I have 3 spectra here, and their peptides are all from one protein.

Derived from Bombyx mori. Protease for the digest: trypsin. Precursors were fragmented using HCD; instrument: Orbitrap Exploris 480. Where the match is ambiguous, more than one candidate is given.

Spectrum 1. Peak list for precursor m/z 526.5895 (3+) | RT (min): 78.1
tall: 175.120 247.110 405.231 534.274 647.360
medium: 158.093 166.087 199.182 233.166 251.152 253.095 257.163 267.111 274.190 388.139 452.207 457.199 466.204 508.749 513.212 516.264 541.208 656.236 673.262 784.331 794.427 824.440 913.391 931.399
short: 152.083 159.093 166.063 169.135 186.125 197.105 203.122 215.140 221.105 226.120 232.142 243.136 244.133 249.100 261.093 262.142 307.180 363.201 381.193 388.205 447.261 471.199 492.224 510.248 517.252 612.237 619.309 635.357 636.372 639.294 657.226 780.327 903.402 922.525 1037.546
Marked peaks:
| m/z | ion |
|---|---|
| 158.093 | y1-NH3 |
| 175.120 | y1 |
| 203.122 | y3++ |
| 215.140 | int IE-CO |
| 243.136 | int IE |
| 244.133 | int DK |
| 247.110 | a2 |
| 249.100 | int EH-H2O |
| 253.095 | int HD |
| 257.163 | y2-NH3 |
| 261.093 | int EM |
| 267.111 | int EH |
| 274.190 | y2 |
| 381.193 | int HDK |
| 388.205 | y3-NH3 |
| 405.231 | y3 |
| 457.199 | b7-H2O++ |
| 466.204 | b7++ |
| 513.212 | a4 |
| 516.264 | y4-H2O |
| 517.252 | y4-NH3 |
| 534.274 | y4 |
| 541.208 | b4 |
| 647.360 | y5 |
| 656.236 | b5 |
| 784.331 | b6 |
| 794.427 | y6 |
| 903.402 | a7 |
| 913.391 | b7-H2O |
| 922.525 | y7 |
| 931.399 | b7 |
| 1037.546 | y8 |
Candidate: (-17.03)-QYEHDKFIEMVR (firm, 99%)

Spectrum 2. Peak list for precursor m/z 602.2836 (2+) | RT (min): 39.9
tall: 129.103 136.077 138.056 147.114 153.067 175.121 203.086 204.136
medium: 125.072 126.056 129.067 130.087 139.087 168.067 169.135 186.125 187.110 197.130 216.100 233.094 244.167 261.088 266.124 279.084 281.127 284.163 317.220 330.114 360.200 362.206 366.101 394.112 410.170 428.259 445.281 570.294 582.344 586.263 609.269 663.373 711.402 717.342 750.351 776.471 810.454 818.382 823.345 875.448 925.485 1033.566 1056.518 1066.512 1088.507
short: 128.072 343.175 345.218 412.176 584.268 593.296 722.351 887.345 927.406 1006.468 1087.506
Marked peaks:
| m/z | ion |
|---|---|
| 129.103 | y1-H2O |
| 130.087 | y1-NH3 |
| 147.114 | y1 |
| 186.125 | y2-H2O |
| 187.110 | y2-NH3 |
| 204.136 | y2 |
| 279.084 | b2 |
| 317.220 | y3 |
| 330.114 | b3-CH4SO |
| 394.112 | b3 |
| 428.259 | y4-NH3 |
| 445.281 | y4 |
| 582.344 | y5 |
| 810.454 | y7 |
| 823.345 | b7-CH4SO |
| 887.345 | b7 |
| 925.485 | y8 |
| 1056.518 | y9 |
Candidate: M(+15.99)MDVEHQIGK (good, 95%); else MM(+15.99)DVEHQIGK (speculative, 5%)

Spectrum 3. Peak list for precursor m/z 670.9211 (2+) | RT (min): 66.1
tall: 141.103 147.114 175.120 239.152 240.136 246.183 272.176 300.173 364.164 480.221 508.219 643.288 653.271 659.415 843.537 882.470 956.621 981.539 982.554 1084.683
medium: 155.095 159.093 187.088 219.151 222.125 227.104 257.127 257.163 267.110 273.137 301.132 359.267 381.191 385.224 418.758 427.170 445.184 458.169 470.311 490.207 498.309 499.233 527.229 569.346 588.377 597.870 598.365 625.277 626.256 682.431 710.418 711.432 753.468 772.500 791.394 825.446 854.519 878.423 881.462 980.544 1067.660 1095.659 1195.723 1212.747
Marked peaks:
| m/z | ion |
|---|---|
| 147.114 | y1 |
| 239.152 | b2-H2O |
| 240.136 | b2-NH3 |
| 246.183 | y2 |
| 257.127 | int QQ |
| 257.163 | b2 |
| 359.267 | y3 |
| 385.224 | b3 |
| 418.758 | b8-H2O++ |
| 470.311 | a4 |
| 498.309 | b4 |
| 569.346 | b5 |
| 588.377 | y5 |
| 597.870 | b11++ |
| 598.365 | y11-NH3++ |
| 659.415 | y6 |
| 682.431 | b6 |
| 753.468 | b7 |
| 772.500 | y7 |
| 843.537 | y8 |
| 854.519 | b8 |
| 956.621 | y9 |
| 1067.660 | y10-NH3 |
| 1084.683 | y10 |
| 1095.659 | b10 |
| 1195.723 | y11-NH3 |
| 1212.747 | y11 |
Candidate: KQQIALATQLVK (firm, 99%)

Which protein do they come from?
T-complex protein 1 subunit epsilon (101743807, A0A8R1WPM8).

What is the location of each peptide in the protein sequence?
MMDVEHQIGK (81-90), QYEHDKFIEMVR (280-291), KQQIALATQLVK (515-526).

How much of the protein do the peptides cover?
6%, that is 34 of 542 residues.